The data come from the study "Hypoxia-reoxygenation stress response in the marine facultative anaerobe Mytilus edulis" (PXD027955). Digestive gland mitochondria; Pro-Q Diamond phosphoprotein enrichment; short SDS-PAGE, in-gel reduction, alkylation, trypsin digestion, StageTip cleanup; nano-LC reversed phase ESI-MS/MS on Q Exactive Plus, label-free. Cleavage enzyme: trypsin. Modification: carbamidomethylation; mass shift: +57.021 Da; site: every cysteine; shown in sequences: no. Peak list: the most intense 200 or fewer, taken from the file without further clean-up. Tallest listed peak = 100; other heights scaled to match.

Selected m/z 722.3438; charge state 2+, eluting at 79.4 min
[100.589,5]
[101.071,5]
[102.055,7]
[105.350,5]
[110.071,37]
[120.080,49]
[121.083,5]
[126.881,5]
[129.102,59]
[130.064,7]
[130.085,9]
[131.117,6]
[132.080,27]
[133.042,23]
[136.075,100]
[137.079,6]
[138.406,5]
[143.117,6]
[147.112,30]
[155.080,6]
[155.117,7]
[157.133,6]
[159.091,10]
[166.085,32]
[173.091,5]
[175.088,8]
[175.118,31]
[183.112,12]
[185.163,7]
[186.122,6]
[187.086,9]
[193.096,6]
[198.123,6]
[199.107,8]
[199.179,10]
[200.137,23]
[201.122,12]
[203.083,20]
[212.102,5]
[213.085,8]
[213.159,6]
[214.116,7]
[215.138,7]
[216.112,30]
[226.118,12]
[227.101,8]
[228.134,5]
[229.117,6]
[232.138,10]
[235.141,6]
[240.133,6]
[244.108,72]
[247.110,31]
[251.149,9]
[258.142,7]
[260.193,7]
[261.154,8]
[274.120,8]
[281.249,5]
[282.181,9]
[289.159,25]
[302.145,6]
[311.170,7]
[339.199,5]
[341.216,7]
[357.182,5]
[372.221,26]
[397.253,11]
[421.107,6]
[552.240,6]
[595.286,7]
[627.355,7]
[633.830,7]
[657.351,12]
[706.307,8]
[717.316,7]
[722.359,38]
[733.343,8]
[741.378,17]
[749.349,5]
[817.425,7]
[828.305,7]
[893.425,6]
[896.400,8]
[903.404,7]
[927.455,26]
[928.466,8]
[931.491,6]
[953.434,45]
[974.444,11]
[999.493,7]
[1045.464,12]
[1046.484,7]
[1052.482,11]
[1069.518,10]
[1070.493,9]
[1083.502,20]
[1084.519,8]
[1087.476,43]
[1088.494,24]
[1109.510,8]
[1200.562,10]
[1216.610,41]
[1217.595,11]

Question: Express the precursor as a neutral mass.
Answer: By the relation M = (m/z − 1.00728) × 2, M is 1442.673 Da.

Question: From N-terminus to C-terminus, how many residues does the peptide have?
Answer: Its length is 11 residues.

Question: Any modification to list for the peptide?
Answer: No, nothing to report.

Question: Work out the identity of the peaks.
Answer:
mz,ion
102.055,Imm-E
110.071,Imm-H
129.102,y1-H2O
130.085,y1-NH3
133.042,Imm-C(cam)
147.112,y1
159.091,Imm-W
216.112,a2
244.108,b2
260.193,y2
357.182,b3
397.253,y3
627.355,y5
741.378,y6
927.455,y7
928.466,y7 iso1
1087.476,y8
1200.562,y9

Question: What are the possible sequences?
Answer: GWICWNETHLK
Certainty: firm
Not ruled out: none in contention

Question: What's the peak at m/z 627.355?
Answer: At m/z 627.355: y5, corresponding to the last 5 residues (ETHLK), charge 1+.